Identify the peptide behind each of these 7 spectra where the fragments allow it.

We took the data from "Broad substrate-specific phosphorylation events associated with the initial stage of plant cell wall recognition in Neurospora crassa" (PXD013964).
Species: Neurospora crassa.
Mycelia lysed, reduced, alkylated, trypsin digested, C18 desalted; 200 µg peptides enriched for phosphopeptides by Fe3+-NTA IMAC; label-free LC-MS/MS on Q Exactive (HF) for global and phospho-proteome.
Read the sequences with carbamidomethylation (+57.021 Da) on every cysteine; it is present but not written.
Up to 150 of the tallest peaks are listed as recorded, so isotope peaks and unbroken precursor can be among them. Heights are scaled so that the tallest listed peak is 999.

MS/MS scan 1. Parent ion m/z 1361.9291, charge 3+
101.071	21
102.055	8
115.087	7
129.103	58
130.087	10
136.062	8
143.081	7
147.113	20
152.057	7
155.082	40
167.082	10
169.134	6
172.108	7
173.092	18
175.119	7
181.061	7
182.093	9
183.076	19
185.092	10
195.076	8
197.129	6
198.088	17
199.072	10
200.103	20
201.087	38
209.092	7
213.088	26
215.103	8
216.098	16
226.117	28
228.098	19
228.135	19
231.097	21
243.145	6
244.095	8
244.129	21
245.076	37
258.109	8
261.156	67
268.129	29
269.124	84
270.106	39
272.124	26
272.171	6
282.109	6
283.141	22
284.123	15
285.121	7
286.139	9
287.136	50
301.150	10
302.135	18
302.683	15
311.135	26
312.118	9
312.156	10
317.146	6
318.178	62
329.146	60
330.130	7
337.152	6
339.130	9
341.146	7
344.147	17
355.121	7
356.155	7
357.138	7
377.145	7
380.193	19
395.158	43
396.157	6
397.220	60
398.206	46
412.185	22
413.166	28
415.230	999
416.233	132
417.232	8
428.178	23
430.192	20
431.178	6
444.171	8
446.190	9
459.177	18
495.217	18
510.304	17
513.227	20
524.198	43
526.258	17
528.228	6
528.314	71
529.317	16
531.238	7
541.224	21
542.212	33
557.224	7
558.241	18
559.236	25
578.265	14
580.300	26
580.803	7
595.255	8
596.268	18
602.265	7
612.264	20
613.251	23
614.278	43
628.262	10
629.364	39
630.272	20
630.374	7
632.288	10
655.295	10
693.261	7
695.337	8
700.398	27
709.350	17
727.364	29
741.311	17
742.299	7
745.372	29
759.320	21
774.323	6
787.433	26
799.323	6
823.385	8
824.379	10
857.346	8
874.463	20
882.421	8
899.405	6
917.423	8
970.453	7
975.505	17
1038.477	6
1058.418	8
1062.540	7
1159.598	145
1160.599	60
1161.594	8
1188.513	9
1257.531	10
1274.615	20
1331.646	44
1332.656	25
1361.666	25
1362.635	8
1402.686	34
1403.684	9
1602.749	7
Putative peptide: QAETEAEDSGGLS(ph)PVDVDEVQSSAAEAGDPSTSSATLPGNK [65%]; alternatively QAETEAEDS(ph)GGLSPVDVDEVQSSAAEAGDPSTSSATLPGNK [10%]; alternatively QAETEAEDSGGLSPVDVDEVQSS(ph)AAEAGDPSTSSATLPGNK [10%]; alternatively QAETEAEDSGGLSPVDVDEVQS(ph)SAAEAGDPSTSSATLPGNK [10%]
The doubt is over which residue is modified.
Labelled peaks (best match):
147.113	y1
261.156	y2
318.178	y3
415.230	y4
528.314	y5
629.364	y6
700.398	y7
787.433	y8
874.463	y9
975.505	y10
1062.540	y11
1159.598	y12
580.300	y12 2+
1274.615	y13
1331.646	y14
1402.686	y15
1602.749	y17
200.103	b2
329.146	b3
430.192	b4
559.236	b5
630.272	b6
759.320	b7
1188.513	b12
129.103	y1-H2O
130.087	y1-NH3
243.145	y2-H2O
244.129	y2-NH3
397.220	y4-H2O
398.206	y4-NH3
182.093	b2-H2O
183.076	b2-NH3
311.135	b3-H2O
312.118	b3-NH3
412.185	b4-H2O
413.166	b4-NH3
541.224	b5-H2O
542.212	b5-NH3
612.264	b6-H2O
613.251	b6-NH3
741.311	b7-H2O
1257.531	b13-H3PO4
101.071	a1
172.108	a2
301.150	a3
531.238	a5
115.087	internal-AA-CO
143.081	internal-AA
155.082	internal-PG
167.082	internal-PS-H2O
169.134	internal-PV-CO
173.092	internal-AT
185.092	internal-PS
197.129	internal-PV
198.088	internal-QS-H2O
201.087	internal-AE
213.088	internal-DP
215.103	internal-VD
216.098	internal-QS
228.135	internal-VQ
231.097	internal-ET
244.095	internal-AGD
245.076	internal-ED
258.109	internal-EAG
268.129	internal-PST-H2O
269.124	internal-PGN
270.106	internal-GDP
272.124	internal-AAE
284.123	internal-AET-H2O
286.139	internal-PST
302.135	internal-AET
312.156	internal-PVD
317.146	internal-SSAA
330.130	internal-EAE
341.146	internal-AGDP
344.147	internal-VDE
357.138	internal-GDPS
431.178	internal-AETE
459.177	internal-DVDE
526.258	internal-PVDVD
655.295	internal-PVDVDE
102.055	immonium E
285.121	internal-AET-H2O iso1
416.233	y4 iso1
417.232	y4 iso2
529.317	y5 iso1
580.803	y12 2+ iso1
630.374	y6 iso1
1160.599	y12 iso1
1161.594	y12 iso2
1332.656	y14 iso1
1403.684	y15 iso1

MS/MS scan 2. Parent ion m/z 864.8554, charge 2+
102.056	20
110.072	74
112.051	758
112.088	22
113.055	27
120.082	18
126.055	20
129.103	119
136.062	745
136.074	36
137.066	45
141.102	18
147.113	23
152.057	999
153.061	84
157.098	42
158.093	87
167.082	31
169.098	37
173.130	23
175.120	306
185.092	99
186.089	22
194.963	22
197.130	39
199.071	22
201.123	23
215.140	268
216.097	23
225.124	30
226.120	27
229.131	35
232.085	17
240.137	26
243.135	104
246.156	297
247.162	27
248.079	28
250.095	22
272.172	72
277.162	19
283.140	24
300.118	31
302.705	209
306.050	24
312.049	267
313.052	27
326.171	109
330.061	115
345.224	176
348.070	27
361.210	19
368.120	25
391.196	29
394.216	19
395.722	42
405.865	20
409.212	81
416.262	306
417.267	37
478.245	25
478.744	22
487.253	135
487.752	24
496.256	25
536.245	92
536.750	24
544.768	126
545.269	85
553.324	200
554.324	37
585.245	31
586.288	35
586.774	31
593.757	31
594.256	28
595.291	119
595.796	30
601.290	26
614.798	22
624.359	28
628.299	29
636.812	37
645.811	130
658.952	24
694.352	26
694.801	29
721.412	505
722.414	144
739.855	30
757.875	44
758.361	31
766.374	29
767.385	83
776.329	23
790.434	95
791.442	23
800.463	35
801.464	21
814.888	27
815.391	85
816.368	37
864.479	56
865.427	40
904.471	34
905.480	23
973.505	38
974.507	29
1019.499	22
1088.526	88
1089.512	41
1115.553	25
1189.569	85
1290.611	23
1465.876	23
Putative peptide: ELTTDS(ph)NS(ph)PAHAVAR [60%]; alternatively ELT(ph)TDSNS(ph)PAHAVAR [25%]; alternatively ELTT(ph)DSNS(ph)PAHAVAR [15%]
The doubt is over which residue is modified.
Labelled peaks (best match):
175.120	y1
246.156	y2
345.224	y3
416.262	y4
553.324	y5
624.359	y6
721.412	y7
361.210	y7 2+
243.135	b2
158.093	y1-NH3
229.131	y2-NH3
790.434	y8-H3PO4
395.722	y8-H3PO4 2+
904.471	y9-H3PO4
536.245	y10-H3PO4 2+
593.757	y11-H3PO4 2+
694.801	y13-H3PO4 2+
225.124	b2-H2O
326.171	b3-H2O
102.056	a1
215.140	a2
110.072	immonium H
112.088	immonium R-NH3
247.162	y2 iso1
417.267	y4 iso1
536.750	y10-H3PO4 2+ iso1
554.324	y5 iso1
594.256	y11-H3PO4 2+ iso1
722.414	y7 iso1
791.442	y8-H3PO4 iso1
905.480	y9-H3PO4 iso1

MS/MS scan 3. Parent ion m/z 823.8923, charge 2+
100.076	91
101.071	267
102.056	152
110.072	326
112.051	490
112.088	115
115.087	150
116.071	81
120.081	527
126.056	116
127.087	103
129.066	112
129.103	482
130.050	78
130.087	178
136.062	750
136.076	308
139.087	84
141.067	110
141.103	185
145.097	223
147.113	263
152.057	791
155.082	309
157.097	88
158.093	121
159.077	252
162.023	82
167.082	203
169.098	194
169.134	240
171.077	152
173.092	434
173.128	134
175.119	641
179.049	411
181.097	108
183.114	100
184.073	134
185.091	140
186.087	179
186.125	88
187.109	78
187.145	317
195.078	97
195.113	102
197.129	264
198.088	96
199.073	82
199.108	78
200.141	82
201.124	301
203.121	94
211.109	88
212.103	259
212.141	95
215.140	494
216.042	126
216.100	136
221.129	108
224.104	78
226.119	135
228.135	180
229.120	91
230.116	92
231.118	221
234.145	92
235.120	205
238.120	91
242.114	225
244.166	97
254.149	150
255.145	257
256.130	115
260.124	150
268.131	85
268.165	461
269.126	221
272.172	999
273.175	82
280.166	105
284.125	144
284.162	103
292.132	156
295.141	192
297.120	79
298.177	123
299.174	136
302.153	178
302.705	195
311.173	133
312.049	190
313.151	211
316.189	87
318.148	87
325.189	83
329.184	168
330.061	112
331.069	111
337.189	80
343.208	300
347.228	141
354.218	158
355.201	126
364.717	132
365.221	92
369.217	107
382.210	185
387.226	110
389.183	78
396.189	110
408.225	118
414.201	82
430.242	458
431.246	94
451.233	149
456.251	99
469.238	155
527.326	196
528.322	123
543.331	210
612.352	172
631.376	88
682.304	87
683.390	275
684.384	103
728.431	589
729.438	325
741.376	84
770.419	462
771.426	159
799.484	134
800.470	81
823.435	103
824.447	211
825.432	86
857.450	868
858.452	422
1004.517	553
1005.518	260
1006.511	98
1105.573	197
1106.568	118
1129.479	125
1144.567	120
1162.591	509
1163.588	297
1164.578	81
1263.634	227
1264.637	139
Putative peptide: ATLTGTFSSAS(ph)ISAPR [90%]; alternatively ATLTGTFSS(ph)ASISAPR [5%]
The doubt is over which residue is modified.
Labelled peaks (best match):
175.119	y1
272.172	y2
343.208	y3
430.242	y4
543.331	y5
173.092	b2
387.226	b4
158.093	y1-NH3
255.145	y2-NH3
612.352	y6-H3PO4
683.390	y7-H3PO4
770.419	y8-H3PO4
857.450	y9-H3PO4
1004.517	y10-H3PO4
1105.573	y11-H3PO4
1162.591	y12-H3PO4
1263.634	y13-H3PO4
155.082	b2-H2O
268.165	b3-H2O
369.217	b4-H2O
145.097	a2
238.120	internal-SAP-H2O
242.114	internal-TGT-H2O
256.130	internal-SAP
260.124	internal-TGT
298.177	internal-TLT-H2O
316.189	internal-TLT
112.088	immonium R-NH3
120.081	immonium F
273.175	y2 iso1
431.246	y4 iso1
684.384	y7-H3PO4 iso1
771.426	y8-H3PO4 iso1
858.452	y9-H3PO4 iso1
1005.518	y10-H3PO4 iso1
1006.511	y10-H3PO4 iso2
1106.568	y11-H3PO4 iso1
1163.588	y12-H3PO4 iso1
1164.578	y12-H3PO4 iso2
1264.637	y13-H3PO4 iso1

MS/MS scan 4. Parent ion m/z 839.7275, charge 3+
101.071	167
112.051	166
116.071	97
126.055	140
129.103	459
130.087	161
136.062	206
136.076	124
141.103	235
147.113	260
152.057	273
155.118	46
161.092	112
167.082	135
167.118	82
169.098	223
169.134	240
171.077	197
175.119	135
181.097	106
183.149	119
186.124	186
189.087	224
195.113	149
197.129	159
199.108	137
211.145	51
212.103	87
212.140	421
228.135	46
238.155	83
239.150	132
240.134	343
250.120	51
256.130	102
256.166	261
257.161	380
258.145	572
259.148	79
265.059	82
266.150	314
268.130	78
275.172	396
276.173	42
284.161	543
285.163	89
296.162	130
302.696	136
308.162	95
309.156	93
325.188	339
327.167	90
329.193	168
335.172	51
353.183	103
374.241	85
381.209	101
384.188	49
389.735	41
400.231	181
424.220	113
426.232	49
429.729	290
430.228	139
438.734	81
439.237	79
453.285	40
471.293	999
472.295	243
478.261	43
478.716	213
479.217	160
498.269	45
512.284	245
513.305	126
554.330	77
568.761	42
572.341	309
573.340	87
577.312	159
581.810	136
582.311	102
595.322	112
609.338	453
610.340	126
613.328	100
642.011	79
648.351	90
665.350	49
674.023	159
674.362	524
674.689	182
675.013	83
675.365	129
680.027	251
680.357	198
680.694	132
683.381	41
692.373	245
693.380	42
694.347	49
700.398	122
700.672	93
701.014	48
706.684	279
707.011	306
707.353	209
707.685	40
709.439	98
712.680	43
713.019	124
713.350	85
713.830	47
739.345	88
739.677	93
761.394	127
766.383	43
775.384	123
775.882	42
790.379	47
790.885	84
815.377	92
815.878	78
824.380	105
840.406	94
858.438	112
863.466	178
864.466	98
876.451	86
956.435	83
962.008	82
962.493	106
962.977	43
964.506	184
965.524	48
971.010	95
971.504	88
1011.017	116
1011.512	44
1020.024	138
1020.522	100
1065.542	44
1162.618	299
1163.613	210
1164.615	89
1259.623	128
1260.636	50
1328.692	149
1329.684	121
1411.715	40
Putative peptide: TS(ph)LPPASAGKTPS(ph)PTTYQTPVQK [40%]; alternatively TS(ph)LPPASAGKT(ph)PSPTTYQTPVQK [20%]; alternatively T(ph)SLPPASAGKTPS(ph)PTTYQTPVQK [15%]; alternatively T(ph)SLPPASAGKT(ph)PSPTTYQTPVQK [10%]; alternatively something else [15%]
The doubt is over which residue is modified.
Labelled peaks (best match):
147.113	y1
275.172	y2
374.241	y3
471.293	y4
572.341	y5
700.398	y6
863.466	y7
964.506	y8
1162.618	y10
581.810	y10 2+
713.830	y12 2+
712.680	y20 3+
129.103	y1-H2O
130.087	y1-NH3
257.161	y2-H2O
258.145	y2-NH3
453.285	y4-H2O
554.330	y5-H2O
1328.692	y12-H3PO4
971.010	y19-H3PO4 2+
171.077	b2-H3PO4
284.161	b3-H3PO4
381.209	b4-H3PO4
256.130	internal-PAS
266.150	internal-PPA
309.156	internal-QTP-H2O
325.188	internal-PVQ
327.167	internal-QTP
353.183	internal-PPAS
384.188	internal-PASAG
424.220	internal-PPASA
426.232	internal-QTPV
512.284	internal-PASAGK
101.071	immonium Q
136.076	immonium Y
259.148	y2-NH3 iso1
276.173	y2 iso1
285.163	b3-H3PO4 iso1
472.295	y4 iso1
573.340	y5 iso1
582.311	y10 2+ iso1
864.466	y7 iso1
965.524	y8 iso1
971.504	y19-H3PO4 2+ iso1
1163.613	y10 iso1
1164.615	y10 iso2
1329.684	y12-H3PO4 iso1

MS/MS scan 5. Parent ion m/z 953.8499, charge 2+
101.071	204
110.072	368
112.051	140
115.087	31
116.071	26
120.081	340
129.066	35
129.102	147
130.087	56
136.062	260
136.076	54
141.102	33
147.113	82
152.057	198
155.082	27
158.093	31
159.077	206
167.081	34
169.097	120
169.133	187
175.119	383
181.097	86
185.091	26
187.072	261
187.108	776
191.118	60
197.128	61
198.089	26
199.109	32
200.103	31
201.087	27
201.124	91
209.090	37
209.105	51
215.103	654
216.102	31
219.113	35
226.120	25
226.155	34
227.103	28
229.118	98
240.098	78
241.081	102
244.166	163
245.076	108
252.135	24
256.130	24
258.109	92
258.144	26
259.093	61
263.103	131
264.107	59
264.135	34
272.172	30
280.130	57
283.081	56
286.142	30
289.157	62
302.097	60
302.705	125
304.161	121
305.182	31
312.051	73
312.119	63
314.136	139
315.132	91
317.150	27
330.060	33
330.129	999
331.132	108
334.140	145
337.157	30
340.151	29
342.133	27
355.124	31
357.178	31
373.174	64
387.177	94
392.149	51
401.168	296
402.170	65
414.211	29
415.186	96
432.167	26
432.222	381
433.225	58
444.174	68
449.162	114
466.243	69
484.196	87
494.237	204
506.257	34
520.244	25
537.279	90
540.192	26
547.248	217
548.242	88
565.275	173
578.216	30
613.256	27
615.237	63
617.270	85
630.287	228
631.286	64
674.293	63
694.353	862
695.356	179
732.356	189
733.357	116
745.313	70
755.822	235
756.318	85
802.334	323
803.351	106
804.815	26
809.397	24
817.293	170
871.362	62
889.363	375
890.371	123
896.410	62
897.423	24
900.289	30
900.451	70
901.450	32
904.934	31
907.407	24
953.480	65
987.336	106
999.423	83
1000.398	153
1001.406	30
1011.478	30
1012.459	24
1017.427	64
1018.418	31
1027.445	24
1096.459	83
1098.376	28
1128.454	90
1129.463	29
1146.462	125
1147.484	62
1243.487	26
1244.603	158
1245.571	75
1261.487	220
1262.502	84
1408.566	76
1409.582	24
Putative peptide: DVDAFDEQSGDT(ph)DQER [98%]
Labelled peaks:
175.119	y1
304.161	y2
432.222	y3
547.248	y4
987.336	y8
215.103	b2
330.129	b3
401.168	b4
548.242	b5
158.093	y1-NH3
414.211	y3-H2O
630.287	y5-H3PO4
745.313	y6-H3PO4
802.334	y7-H3PO4
889.363	y8-H3PO4
1017.427	y9-H3PO4
1098.376	y9-NH3
1146.462	y10-H3PO4
1261.487	y11-H3PO4
1408.566	y12-H3PO4
312.119	b3-H2O
187.108	a2
373.174	a4
520.244	a5
159.077	internal-DA-CO
187.072	internal-DA
191.118	internal-AF-CO
198.089	internal-QS-H2O
216.102	internal-QS
219.113	internal-AF
240.098	internal-EQ-H2O
245.076	internal-DE
258.109	internal-EQ
263.103	internal-FD
286.142	internal-VDA
334.140	internal-DAF
392.149	internal-FDE
449.162	internal-DAFD
101.071	immonium Q
120.081	immonium F
331.132	b3 iso1
402.170	b4 iso1
433.225	y3 iso1
631.286	y5-H3PO4 iso1
803.351	y7-H3PO4 iso1
890.371	y8-H3PO4 iso1
1018.418	y9-H3PO4 iso1
1262.502	y11-H3PO4 iso1
1409.582	y12-H3PO4 iso1

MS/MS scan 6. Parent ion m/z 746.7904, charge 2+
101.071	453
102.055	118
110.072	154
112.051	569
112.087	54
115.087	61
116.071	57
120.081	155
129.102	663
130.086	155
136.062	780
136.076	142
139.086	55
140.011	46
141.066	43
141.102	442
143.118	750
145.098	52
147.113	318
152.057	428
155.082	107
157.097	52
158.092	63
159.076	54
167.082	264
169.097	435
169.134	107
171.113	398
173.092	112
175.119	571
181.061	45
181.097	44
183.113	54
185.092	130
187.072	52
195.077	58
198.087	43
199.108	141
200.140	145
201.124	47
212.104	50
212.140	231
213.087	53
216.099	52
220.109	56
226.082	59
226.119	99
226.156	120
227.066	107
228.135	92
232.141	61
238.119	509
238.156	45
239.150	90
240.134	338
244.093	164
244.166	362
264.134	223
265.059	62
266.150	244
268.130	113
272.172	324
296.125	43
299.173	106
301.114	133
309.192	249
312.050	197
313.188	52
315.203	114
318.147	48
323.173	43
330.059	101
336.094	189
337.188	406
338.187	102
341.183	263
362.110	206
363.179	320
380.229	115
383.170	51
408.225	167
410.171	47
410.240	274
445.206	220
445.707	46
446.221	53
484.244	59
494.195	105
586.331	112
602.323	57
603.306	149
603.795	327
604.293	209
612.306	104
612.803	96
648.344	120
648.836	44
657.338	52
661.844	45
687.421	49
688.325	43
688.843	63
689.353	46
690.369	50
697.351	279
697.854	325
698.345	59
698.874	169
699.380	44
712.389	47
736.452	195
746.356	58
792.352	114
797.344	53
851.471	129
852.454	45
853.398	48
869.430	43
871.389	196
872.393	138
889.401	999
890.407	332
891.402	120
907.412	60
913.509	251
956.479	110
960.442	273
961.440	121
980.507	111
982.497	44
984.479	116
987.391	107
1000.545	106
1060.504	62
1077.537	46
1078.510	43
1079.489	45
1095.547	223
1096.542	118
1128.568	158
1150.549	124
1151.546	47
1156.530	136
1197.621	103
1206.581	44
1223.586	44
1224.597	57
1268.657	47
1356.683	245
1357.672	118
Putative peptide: APS(ph)VAPTNMT(ph)GMR [65%]; alternatively APS(ph)VAPT(ph)NMTGMR [35%]
The doubt is over which residue is modified.
Labelled peaks (best match):
175.119	y1
363.179	y3
987.391	y8
494.195	y8 2+
169.097	b2
336.094	b3
158.092	y1-NH3
446.221	y4-H3PO4
792.352	y7-H3PO4
889.401	y8-H3PO4
445.206	y8-H3PO4 2+
960.442	y9-H3PO4
238.119	b3-H3PO4
337.188	b4-H3PO4
408.225	b5-H3PO4
141.102	a2
112.087	immonium R-NH3
338.187	b4-H3PO4 iso1
445.707	y8-H3PO4 2+ iso1
890.407	y8-H3PO4 iso1
891.402	y8-H3PO4 iso2
961.440	y9-H3PO4 iso1

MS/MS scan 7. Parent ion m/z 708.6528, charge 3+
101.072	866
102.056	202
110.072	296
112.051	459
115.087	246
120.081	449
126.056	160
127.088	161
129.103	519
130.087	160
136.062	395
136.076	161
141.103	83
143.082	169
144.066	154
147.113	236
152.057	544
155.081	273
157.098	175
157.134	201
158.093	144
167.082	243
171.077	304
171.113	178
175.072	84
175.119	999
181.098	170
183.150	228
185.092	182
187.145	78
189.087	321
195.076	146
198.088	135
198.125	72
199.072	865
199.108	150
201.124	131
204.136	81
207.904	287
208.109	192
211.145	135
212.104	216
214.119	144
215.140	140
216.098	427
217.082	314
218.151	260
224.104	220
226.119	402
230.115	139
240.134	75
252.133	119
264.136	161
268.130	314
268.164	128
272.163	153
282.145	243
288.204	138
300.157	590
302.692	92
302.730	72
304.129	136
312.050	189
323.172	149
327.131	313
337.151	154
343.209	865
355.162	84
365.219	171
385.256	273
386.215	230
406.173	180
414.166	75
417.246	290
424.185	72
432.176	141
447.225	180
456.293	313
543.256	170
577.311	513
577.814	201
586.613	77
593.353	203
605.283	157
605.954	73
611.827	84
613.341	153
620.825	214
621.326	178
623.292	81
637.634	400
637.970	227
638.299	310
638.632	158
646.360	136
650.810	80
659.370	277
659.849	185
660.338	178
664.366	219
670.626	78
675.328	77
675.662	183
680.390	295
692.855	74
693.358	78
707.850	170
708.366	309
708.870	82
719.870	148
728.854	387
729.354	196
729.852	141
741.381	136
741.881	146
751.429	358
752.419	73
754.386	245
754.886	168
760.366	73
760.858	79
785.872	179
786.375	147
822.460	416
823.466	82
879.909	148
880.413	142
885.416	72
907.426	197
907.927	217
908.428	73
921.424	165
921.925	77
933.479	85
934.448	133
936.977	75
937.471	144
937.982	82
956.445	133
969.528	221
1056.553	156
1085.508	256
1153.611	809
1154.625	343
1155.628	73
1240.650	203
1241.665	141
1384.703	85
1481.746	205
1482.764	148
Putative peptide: DTQSSS(ph)PTSPSFAASHLPAR [90%]
Labelled peaks:
175.119	y1
343.209	y3
456.293	y4
593.353	y5
680.390	y6
751.429	y7
822.460	y8
969.528	y9
1056.553	y10
1153.611	y11
577.311	y11 2+
1240.650	y12
620.825	y12 2+
719.870	y14 2+
217.082	b2
432.176	b4
158.093	y1-NH3
611.827	y12-H2O 2+
754.386	y15-H3PO4 2+
199.072	b2-H2O
327.131	b3-H2O
414.166	b4-H2O
189.087	a2
212.104	internal-AAS-H2O
230.115	internal-AAS
101.072	immonium Q
110.072	immonium H
120.081	immonium F
577.814	y11 2+ iso1
621.326	y12 2+ iso1
754.886	y15-H3PO4 2+ iso1
823.466	y8 iso1
1154.625	y11 iso1
1155.628	y11 iso2
1241.665	y12 iso1